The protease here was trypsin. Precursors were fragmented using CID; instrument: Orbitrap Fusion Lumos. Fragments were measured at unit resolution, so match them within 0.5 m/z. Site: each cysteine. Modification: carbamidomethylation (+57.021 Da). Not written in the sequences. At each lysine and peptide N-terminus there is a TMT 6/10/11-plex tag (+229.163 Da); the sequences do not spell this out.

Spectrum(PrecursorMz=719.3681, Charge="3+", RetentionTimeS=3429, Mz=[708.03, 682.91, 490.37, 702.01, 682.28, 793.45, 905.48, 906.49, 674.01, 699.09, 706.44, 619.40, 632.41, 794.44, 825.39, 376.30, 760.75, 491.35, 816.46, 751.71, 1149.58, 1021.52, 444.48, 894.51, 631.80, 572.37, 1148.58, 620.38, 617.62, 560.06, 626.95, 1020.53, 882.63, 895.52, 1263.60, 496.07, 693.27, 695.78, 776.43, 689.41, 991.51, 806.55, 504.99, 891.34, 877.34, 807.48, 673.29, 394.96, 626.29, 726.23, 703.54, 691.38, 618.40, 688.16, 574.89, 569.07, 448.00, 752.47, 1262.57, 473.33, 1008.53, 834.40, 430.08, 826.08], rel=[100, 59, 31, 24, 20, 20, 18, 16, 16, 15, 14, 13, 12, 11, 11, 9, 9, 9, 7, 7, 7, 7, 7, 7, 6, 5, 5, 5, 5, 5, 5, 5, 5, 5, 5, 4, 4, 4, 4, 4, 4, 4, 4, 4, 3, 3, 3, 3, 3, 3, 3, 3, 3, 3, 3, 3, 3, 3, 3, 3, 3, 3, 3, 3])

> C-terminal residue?
K, lysine.

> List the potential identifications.
#1 EVNFSVDQNTSSENK (high)

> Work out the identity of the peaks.
490.37 y2, 682.28 b10(2+), 793.45 y5, 905.48 b6, 706.44 y4, 619.40 y3, 794.44 y5 13C, 376.30 y1, 491.35 y2 13C, 894.51 y6, 572.37 b3, 1148.58 b8, 620.38 y3 13C, 1020.53 b7, 895.52 y6 13C, 776.43 y5-NH3, 689.41 y4-NH3, 991.51 y7-NH3, 806.55 b5, 504.99 y7(2+), 626.29 y9(2+), 574.89 b8(2+), 569.07 y8(2+), 1262.57 b9, 473.33 y2-NH3, 1008.53 y7

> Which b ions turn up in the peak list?
b3, b5, b6, b7, b8, b9 and b10.

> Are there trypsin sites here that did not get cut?
Count: 0.